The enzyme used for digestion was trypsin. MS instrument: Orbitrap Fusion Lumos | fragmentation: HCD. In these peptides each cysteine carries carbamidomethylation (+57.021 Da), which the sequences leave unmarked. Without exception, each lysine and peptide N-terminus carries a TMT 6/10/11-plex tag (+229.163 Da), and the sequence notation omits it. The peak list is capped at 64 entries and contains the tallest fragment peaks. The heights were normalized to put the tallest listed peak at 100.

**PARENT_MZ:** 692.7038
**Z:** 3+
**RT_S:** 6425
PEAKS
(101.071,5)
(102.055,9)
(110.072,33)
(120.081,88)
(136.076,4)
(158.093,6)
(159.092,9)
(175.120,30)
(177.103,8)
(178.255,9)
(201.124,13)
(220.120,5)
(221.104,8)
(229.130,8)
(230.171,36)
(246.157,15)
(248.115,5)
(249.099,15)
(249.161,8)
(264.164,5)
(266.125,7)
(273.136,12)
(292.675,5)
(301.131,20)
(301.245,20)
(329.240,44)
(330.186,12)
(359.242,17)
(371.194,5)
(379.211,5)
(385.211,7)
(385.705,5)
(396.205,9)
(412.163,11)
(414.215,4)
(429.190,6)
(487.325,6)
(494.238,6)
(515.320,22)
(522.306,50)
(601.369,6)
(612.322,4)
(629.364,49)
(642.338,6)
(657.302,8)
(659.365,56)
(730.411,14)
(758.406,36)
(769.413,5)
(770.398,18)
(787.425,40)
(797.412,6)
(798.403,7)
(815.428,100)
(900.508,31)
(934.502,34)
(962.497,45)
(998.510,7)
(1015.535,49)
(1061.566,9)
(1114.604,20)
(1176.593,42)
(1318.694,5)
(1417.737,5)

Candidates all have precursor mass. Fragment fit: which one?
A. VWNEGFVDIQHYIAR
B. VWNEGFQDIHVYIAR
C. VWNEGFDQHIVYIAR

Choice A (VWNEGFVDIQHYIAR).

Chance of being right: 99%
What each peak is:
- y1+, 175.12
- y2+, 246.16
- y3+, 359.24
- y4+, 522.31
- y5+, 659.37
- y5++, 330.19
- y6+, 787.43
- y7+, 900.51
- y8+, 1015.54
- y9+, 1114.60
- y11+, 1318.69
- b1+, 329.24
- b2+, 515.32
- b3+, 629.36
- b4+, 758.41
- b5+, 815.43
- b6+, 962.50
- b7+, 1061.57
- b8+, 1176.59
- b10+, 1417.74
- y1-NH3+, 158.09
- y2-NH3+, 229.13
- y5-NH3+, 642.34
- y6-NH3+, 770.40
- y6-NH3++, 385.71
- y8-NH3+, 998.51
- b5-H2O+, 797.41
- b5-NH3+, 798.40
- a1+, 301.25
- a2+, 487.33
- a3+, 601.37
- a4+, 730.41
- a6+, 934.50
- int(QH), 266.13
- int(WN-CO), 273.14
- int(WN), 301.13
- int(IQH), 379.21
- int(HYI), 414.22
- int(QHY), 429.19
- int(DIQH), 494.24
- Imm-Q, 101.07
- Imm-E, 102.06
- Imm-H, 110.07
- Imm-F, 120.08
- Imm-Y, 136.08
- Imm-W, 159.09
- whole tag, 230.17